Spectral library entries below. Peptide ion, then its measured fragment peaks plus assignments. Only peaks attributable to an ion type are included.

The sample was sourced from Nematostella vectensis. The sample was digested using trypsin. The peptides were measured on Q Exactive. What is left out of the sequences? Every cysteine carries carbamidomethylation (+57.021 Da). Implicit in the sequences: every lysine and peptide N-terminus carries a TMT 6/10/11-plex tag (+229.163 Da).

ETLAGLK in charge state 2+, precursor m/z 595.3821
- {"mz": 230.169, "i": 100} "intact tag"
- {"mz": 331.216, "i": 19} "a1"
- {"mz": 359.211, "i": 36} "b1"
- {"mz": 376.275, "i": 46} "y1"
- {"mz": 432.265, "i": 6} "a2"
- {"mz": 460.259, "i": 24} "b2"
- {"mz": 489.359, "i": 12} "y2"
- {"mz": 545.347, "i": 8} "a3"
- {"mz": 546.380, "i": 33} "y3"
- {"mz": 573.344, "i": 15} "b3"
- {"mz": 586.374, "i": 10} "p-H2O++"
- {"mz": 617.416, "i": 31} "y4"
- {"mz": 644.379, "i": 25} "b4"
- {"mz": 701.400, "i": 21} "b5"
- {"mz": 730.499, "i": 13} "y5"
- {"mz": 831.548, "i": 27} "y6"
Match confidence: secure

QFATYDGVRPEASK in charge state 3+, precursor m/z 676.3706
- {"mz": 120.081, "i": 9} "Imm-F"
- {"mz": 230.169, "i": 78} "intact tag"
- {"mz": 330.232, "i": 11} "a1"
- {"mz": 358.227, "i": 25} "b1"
- {"mz": 376.275, "i": 12} "y1"
- {"mz": 505.295, "i": 11} "b2"
- {"mz": 534.343, "i": 14} "y3"
- {"mz": 576.332, "i": 10} "b3"
- {"mz": 760.437, "i": 36} "y5"
- {"mz": 899.511, "i": 8} "y6-NH3"
- {"mz": 955.468, "i": 29} "b6"
- {"mz": 1072.627, "i": 100} "y8"
- {"mz": 1187.654, "i": 15} "y9"
- {"mz": 1669.862, "i": 10} "y13"
Match confidence: secure

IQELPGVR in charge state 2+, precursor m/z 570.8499
- {"mz": 112.087, "i": 10} "Imm-R-NH3"
- {"mz": 155.081, "i": 12} "internal-PG"
- {"mz": 158.092, "i": 16} "y1-NH3"
- {"mz": 175.118, "i": 90} "y1"
- {"mz": 230.169, "i": 100} "intact tag"
- {"mz": 254.149, "i": 9} "internal-PGV"
- {"mz": 315.258, "i": 28} "a1"
- {"mz": 343.253, "i": 41} "b1"
- {"mz": 411.234, "i": 37} "y4-NH3"
- {"mz": 428.260, "i": 18} "y4"
- {"mz": 471.312, "i": 15} "b2"
- {"mz": 541.344, "i": 30} "y5"
- {"mz": 600.353, "i": 57} "b3"
- {"mz": 670.385, "i": 7} "y6"
- {"mz": 685.441, "i": 7} "a4"
- {"mz": 713.436, "i": 45} "b4"
- {"mz": 798.444, "i": 28} "y7"
- {"mz": 867.509, "i": 26} "b6"
Match confidence: secure